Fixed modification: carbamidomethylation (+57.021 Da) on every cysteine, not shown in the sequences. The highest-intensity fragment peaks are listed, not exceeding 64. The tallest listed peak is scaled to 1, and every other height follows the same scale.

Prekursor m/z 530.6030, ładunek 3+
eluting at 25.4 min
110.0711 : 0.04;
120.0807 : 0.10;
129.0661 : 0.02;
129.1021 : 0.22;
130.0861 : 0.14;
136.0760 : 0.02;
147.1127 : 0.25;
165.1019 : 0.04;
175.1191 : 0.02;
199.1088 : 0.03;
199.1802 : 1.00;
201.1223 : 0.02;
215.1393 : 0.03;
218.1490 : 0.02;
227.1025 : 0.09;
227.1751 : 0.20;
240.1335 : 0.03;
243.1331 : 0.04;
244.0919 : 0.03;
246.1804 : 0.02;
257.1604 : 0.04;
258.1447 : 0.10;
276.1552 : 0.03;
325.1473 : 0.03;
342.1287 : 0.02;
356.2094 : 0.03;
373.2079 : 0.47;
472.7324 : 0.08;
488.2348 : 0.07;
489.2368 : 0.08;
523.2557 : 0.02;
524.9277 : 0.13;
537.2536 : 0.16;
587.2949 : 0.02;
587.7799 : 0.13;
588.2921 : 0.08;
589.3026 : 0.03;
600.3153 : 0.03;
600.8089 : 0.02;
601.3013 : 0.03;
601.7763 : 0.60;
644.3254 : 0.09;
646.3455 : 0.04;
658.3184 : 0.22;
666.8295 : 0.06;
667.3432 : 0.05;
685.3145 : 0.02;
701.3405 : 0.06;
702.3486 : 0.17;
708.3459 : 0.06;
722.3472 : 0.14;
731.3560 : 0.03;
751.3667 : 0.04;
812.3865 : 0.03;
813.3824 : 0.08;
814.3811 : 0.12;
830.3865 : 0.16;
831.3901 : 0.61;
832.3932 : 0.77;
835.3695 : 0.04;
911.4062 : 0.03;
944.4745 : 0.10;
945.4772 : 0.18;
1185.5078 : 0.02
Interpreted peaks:
  147.1127 y1
  646.3455 y5
  472.7324 b7^2
  537.2536 b8^2
  601.7763 b9^2
  658.3184 b10^2
  722.3472 b11^2
  129.1021 y1-H2O
  130.0861 y1-NH3
  257.1604 y2-H2O
  258.1447 y2-NH3
  708.3459 y11-H2O^2
  667.3432 b5-NH3
  1185.5078 b9-NH3
  524.9277 p-NH3^3
Candidate peptides:
- RRIEEMEEELQK (0.90)
Modified residues: none; Intensity explained: 29%; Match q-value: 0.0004; Source protein: Transport and Golgi organization protein 1 homolog (Mia3, Q8BI84); Residues: 1598-1609; Stretches of unproven order: R1-E7

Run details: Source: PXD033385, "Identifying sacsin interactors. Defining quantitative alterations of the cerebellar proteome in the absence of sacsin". The study's record names Homo sapiens and Mus musculus. Enzyme: trypsin. The peptide ions were fragmented by HCD.